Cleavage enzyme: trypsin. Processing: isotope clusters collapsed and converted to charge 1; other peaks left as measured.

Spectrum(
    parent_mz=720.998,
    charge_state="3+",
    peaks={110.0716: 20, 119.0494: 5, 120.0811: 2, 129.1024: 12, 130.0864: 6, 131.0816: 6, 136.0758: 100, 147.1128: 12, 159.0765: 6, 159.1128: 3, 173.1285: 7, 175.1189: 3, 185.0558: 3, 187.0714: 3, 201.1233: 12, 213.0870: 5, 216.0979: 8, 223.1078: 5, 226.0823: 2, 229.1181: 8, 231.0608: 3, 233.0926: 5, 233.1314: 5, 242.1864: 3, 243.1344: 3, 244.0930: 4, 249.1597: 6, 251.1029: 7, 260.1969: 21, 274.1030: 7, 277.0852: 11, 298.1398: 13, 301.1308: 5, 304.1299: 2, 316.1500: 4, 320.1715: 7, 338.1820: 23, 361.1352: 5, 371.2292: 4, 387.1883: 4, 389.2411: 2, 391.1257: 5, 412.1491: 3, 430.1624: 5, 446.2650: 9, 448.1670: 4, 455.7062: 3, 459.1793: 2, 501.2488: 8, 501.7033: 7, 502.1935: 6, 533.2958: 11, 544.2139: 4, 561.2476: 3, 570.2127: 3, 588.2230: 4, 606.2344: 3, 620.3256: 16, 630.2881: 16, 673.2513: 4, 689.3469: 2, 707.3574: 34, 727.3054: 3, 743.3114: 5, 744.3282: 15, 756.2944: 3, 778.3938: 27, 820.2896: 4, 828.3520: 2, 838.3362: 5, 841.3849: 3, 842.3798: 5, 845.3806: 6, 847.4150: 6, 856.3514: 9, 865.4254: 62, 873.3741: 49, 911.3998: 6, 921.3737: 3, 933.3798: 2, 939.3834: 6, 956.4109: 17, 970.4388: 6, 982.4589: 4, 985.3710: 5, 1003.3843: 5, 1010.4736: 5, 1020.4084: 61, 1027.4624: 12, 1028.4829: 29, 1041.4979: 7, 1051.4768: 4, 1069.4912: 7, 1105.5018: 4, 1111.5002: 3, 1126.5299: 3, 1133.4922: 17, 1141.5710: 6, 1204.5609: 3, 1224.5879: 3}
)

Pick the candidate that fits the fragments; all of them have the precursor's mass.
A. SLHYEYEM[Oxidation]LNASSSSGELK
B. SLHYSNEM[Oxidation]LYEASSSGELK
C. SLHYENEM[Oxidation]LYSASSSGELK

The answer is SLHYENEM[Oxidation]LYSASSSGELK, option C. Compare the matched b and y ions: 12 for A, 11 for B and 19 for C.

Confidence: 99%
Ions assigned: immonium Y 136.0758; y9 865.4254; b8 1020.4084; b7 873.3741; y7 707.3574; y10 1028.4829; y8 778.3938; b3 338.1820; y2 260.1969; immonium H 110.0716; b9 1133.4922; b8-64 956.4109; y6 620.3256; b5 630.2881; b6 744.3282; y1-18 129.1024; y1 147.1128; b2 201.1233; EM[Oxidation] internal 277.0852; y5 533.2958; y4 446.2650; b7-17 856.3514; EN-28 internal 216.0979; b4 501.2488; a2 173.1285; SGE internal 274.1030; b8-18^2 501.7033; b9-64 1069.4912; YS internal 251.1029; b3-18 320.1715; SA internal 159.0765; y1-17 130.0864; b8-17^2 502.1935; a7 845.3806; y9-18 847.4150; y11 1141.5710; SA-28 internal 131.0816; YS-28 internal 223.1078; NEM[Oxidation] internal 391.1257; y10-18 1010.4736; YS-18 internal 233.0926; SSGE internal 361.1352; HY internal 301.1308; b8-17 1003.3843; a9 1105.5018; EN internal 244.0930; SGEL internal 387.1883; y3-18 371.2292; HYEN internal 544.2139; GE internal 187.0714; b6-17 727.3054; y2-18 242.1864; EL internal 243.1344; y7-18 689.3469; EN-18 internal 226.0823; y3 389.2411